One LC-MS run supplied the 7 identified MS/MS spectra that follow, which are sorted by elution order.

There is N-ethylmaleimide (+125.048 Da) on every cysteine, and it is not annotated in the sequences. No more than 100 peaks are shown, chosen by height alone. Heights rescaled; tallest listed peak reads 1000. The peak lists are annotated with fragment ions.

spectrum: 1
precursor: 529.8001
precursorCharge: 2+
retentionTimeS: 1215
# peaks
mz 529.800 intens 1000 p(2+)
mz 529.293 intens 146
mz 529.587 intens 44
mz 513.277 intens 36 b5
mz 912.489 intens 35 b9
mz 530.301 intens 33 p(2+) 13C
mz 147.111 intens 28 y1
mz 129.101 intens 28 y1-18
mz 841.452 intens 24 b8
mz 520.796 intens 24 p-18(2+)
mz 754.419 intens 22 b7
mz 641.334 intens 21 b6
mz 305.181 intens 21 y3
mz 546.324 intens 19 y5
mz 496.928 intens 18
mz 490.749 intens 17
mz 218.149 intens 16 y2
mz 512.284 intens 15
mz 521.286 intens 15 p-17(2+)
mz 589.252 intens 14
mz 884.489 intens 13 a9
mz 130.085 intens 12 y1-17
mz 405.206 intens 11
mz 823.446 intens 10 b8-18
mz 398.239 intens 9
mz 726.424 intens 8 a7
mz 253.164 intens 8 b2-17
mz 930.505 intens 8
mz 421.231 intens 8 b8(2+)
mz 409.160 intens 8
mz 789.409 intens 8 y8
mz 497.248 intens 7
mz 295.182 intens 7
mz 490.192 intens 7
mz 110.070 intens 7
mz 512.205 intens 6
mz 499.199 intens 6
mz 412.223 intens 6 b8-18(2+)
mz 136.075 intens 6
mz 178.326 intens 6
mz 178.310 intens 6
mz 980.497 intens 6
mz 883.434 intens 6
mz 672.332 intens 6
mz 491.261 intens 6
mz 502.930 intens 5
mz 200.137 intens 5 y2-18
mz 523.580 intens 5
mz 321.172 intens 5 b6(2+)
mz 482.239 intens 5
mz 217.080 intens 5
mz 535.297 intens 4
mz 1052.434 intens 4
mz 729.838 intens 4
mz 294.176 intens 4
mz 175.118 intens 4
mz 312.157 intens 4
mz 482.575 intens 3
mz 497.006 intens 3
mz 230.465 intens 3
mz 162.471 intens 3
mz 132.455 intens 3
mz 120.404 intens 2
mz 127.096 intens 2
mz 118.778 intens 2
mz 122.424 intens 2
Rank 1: LRGADQLSAK (0.98)
Error: -2.2 ppm; Order taken from the database: L1-R2, G3-D5

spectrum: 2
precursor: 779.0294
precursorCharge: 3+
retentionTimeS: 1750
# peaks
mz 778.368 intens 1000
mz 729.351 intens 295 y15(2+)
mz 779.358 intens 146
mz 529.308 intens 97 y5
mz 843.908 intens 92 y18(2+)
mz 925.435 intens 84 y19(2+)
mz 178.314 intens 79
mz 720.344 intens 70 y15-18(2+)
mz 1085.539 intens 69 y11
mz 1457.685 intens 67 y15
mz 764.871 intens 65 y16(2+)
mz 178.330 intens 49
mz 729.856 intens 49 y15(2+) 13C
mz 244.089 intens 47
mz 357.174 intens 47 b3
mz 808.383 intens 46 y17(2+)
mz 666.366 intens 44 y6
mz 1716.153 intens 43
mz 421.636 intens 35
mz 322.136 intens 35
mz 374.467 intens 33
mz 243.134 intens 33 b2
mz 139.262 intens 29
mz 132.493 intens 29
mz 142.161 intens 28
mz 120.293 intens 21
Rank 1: LENEYASAPSTSSSASSHPVASR (0.90)
Error: -2.6 ppm; Protein: non-specific serine/threonine protein kinase (FGENESH: predicted gene_1.596, A0A0K3C8B4); Residues: 343-365; Order taken from the database: L1-E2, P9-S12, S13-S17, P19-R23

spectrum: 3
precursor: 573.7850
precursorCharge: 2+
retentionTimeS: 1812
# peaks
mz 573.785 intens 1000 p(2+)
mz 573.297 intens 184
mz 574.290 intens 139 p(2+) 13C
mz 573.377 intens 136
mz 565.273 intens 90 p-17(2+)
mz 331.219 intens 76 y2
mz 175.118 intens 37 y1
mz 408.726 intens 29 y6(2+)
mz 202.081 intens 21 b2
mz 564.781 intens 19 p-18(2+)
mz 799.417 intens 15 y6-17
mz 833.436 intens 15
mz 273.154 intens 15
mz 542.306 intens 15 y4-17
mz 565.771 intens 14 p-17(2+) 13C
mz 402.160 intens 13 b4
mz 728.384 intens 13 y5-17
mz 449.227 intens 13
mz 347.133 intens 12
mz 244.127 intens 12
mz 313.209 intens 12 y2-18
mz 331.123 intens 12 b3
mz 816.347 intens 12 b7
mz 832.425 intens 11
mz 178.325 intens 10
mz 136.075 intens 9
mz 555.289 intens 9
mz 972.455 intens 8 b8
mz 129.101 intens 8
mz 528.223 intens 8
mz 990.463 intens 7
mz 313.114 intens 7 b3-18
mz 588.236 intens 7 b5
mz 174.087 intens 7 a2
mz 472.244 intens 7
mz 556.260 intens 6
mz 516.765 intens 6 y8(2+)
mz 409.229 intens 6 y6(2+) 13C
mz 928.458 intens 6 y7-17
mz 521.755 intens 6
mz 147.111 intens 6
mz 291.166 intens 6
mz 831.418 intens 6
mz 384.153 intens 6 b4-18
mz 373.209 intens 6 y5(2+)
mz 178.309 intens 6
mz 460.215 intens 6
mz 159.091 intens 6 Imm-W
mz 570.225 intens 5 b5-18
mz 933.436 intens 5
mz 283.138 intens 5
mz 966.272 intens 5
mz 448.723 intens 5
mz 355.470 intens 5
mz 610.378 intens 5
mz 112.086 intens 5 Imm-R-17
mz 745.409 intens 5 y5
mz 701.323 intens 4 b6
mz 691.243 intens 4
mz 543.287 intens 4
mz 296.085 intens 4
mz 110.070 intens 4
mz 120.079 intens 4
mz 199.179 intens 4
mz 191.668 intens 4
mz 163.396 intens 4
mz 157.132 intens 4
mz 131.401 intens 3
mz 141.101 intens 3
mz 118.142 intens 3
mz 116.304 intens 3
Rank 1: NSEAWLDRR (0.99)
Error: -2.0 ppm; Order taken from the database: none

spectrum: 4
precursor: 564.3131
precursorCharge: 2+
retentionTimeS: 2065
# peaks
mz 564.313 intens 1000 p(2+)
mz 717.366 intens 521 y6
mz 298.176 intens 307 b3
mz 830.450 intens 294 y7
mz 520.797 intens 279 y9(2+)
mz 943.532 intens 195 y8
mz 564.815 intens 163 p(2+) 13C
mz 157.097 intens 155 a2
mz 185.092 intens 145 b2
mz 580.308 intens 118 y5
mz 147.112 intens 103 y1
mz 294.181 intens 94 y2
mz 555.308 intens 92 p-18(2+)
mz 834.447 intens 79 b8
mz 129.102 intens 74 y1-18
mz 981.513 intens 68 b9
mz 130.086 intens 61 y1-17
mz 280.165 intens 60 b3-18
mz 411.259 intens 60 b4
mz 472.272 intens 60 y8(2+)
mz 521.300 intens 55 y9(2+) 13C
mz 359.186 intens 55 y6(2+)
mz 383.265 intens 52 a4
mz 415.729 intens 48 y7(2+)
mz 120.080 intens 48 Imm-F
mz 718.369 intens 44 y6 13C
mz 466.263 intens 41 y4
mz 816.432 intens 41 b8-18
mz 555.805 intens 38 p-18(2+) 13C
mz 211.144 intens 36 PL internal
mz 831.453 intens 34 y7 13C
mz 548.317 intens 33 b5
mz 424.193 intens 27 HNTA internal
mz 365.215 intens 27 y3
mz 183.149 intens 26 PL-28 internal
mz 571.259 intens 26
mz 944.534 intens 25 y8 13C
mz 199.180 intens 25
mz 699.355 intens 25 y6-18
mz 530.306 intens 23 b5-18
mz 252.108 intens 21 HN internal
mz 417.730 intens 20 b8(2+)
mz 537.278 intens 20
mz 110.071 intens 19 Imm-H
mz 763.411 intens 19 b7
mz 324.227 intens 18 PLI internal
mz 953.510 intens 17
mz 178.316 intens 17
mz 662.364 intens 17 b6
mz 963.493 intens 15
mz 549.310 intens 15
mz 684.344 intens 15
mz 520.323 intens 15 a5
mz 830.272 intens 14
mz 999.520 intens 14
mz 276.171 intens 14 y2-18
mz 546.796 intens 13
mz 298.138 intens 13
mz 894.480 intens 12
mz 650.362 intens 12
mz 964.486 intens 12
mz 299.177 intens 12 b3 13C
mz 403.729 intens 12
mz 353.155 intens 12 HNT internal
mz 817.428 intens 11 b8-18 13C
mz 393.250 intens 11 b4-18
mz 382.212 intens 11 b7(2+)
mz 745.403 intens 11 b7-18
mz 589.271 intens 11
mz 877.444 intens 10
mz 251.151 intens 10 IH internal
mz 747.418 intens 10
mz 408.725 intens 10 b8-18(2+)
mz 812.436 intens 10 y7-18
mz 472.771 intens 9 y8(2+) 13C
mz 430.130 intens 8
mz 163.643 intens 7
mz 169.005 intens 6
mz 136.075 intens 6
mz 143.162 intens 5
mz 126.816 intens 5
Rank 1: SPLIHNTAFK (0.99)
Error: -1.6 ppm; Order taken from the database: none

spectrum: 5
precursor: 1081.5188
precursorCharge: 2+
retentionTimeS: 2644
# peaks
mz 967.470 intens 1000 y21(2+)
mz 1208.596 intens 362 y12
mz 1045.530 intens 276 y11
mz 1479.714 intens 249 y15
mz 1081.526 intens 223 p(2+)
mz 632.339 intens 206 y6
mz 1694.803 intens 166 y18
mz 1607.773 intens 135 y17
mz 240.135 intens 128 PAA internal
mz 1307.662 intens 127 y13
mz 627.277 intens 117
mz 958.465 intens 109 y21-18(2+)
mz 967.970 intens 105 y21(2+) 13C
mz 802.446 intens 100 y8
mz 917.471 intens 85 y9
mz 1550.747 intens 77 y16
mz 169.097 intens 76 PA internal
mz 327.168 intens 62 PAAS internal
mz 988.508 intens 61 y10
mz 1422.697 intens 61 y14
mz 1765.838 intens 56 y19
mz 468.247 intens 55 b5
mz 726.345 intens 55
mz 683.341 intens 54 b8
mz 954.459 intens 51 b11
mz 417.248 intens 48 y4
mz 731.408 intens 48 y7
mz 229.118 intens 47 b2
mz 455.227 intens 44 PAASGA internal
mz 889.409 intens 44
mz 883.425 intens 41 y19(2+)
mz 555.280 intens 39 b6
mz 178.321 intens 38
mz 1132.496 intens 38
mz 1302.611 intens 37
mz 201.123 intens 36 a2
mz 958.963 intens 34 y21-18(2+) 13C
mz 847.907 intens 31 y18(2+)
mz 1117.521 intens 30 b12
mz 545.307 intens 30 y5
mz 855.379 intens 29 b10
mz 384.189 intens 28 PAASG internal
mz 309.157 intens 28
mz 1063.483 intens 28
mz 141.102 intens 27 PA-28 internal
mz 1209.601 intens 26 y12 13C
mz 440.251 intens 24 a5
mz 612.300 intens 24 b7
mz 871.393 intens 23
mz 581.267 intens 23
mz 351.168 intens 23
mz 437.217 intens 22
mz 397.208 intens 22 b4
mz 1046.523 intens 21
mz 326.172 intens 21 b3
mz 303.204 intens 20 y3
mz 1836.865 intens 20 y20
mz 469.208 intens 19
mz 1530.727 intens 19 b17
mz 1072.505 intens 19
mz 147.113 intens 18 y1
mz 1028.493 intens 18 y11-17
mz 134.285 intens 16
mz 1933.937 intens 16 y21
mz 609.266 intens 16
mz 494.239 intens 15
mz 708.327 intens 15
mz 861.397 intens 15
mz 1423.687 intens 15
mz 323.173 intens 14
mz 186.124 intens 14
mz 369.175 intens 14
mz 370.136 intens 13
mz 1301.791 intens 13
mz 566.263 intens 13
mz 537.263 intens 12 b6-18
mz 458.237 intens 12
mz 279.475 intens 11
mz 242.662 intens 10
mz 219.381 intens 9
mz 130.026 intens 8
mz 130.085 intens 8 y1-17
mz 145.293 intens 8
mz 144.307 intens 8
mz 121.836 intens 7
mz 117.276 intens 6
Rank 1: VEPAASGAGDVYGADAVSQNGVK (0.99)
Error: -2.6 ppm; Protein: BY PROTMAP: gi|472584091|gb|EMS21697.1| amino acid transmembrane transporter [Rhodosporidium toruloides NP11] gi|647394586|emb|CDR35817.1| RHTO0S01e07734g1_1 [Rhodosporidium toruloides] (FGENESH: predicted gene_10.19, A0A0K3CQ72); Residues: 19-41; Order taken from the database: V1-E2, G21-V22

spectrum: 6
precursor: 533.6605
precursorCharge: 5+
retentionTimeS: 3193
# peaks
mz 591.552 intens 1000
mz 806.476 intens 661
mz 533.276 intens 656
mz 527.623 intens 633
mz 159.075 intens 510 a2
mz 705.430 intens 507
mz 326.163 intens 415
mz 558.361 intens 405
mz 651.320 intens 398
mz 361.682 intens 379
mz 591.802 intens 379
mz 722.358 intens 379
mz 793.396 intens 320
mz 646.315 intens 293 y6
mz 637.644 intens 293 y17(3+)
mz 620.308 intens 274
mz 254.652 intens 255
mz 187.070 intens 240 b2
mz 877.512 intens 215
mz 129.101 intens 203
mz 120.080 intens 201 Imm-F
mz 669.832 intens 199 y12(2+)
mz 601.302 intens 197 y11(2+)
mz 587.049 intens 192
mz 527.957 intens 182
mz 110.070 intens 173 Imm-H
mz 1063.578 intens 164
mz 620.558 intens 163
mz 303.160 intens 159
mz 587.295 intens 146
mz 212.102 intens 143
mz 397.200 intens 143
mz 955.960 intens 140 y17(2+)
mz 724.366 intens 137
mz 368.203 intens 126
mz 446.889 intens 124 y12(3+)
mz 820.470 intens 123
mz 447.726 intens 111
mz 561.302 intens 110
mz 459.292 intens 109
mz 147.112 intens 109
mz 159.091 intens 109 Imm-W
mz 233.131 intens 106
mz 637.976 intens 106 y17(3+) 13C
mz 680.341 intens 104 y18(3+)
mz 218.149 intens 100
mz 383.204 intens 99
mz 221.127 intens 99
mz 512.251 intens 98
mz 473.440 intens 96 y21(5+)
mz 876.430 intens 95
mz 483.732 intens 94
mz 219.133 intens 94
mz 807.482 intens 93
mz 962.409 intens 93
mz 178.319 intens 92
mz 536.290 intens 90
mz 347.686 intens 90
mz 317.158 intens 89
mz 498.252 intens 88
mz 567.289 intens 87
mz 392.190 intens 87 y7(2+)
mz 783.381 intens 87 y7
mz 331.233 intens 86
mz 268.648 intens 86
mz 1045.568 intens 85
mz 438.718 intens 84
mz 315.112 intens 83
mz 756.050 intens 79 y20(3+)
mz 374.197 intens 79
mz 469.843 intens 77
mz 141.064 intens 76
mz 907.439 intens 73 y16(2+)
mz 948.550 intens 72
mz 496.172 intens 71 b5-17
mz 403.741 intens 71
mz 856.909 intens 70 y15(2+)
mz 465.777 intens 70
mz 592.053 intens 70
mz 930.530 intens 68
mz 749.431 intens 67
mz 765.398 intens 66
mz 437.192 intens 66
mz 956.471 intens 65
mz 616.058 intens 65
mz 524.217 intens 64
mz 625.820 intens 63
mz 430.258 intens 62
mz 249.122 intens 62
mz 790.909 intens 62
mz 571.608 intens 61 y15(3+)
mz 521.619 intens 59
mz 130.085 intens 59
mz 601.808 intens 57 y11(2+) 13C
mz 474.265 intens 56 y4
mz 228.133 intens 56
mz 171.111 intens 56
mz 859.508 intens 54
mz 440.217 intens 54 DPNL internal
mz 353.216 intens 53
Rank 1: DADPNLKPTTSWHTVFAHGDAVER (0.90)
Error: -2.5 ppm; Protein: BY PROTMAP: gi|472586806|gb|EMS24325.1| single-strand binding protein [Rhodosporidium toruloides NP11] gi|647398218|emb|CDR41908.1| RHTO0S06e07712g1_1 [Rhodosporidium toruloides] (FGENESH: predicted gene_3.489, A0A0K3CC30); Residues: 65-88; Order taken from the database: D1-A2, N5-L6, T10-W12, T14-A17, G19-D20, A21-R24

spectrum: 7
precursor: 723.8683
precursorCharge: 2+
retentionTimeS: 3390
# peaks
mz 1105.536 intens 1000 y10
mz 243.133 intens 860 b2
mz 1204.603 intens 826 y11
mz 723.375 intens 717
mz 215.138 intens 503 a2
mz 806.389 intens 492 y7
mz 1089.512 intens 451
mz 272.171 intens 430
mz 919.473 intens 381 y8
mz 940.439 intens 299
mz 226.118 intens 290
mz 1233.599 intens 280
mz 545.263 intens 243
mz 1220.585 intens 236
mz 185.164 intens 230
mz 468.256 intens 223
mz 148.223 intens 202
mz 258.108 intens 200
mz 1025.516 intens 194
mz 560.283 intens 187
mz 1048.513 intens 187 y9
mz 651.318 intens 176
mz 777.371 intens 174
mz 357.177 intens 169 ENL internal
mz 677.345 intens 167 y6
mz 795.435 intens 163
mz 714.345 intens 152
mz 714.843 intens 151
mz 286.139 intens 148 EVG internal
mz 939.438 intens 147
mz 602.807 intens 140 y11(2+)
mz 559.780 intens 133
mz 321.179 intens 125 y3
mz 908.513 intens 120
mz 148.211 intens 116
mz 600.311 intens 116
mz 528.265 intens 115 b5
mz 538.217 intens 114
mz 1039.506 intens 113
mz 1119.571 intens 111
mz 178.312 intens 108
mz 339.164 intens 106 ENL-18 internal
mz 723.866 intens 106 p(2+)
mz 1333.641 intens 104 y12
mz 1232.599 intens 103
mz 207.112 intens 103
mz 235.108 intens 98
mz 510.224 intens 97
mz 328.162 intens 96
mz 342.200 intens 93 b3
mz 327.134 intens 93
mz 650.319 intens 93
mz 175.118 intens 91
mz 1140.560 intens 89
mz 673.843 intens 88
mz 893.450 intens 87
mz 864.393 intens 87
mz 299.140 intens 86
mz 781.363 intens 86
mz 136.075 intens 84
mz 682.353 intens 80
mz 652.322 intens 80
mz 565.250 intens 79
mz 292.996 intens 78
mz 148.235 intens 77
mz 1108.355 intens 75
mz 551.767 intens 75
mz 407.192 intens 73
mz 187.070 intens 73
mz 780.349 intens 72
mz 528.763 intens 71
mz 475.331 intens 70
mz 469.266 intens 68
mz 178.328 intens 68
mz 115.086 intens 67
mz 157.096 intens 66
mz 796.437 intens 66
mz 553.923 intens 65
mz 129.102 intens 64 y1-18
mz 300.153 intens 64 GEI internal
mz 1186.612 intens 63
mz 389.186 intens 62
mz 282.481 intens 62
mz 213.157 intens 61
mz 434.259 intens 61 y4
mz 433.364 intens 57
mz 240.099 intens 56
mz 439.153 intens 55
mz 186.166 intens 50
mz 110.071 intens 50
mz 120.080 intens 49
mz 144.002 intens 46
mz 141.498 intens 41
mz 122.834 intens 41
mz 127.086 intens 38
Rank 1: IEVGEIEENLSSK (0.99)
Error: -2.0 ppm; Protein: Nonribosomal peptide synthetase 4 (FGENESH: predicted gene_4.84, A0A0K3CCY9); Residues: 693-705; Order taken from the database: E8-N9, S11-K13

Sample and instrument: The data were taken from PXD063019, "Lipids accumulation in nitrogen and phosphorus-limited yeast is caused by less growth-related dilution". The study's record names Yarrowia lipolytica and Rhodotorula toruloides. Recorded for this sample: strain: IFO0880; material: cells; method: label-free data-dependent acquisition, Orbitrap Fusion Lumos. Enzyme used for proteolysis: trypsin. Note that fragmentation was by HCD.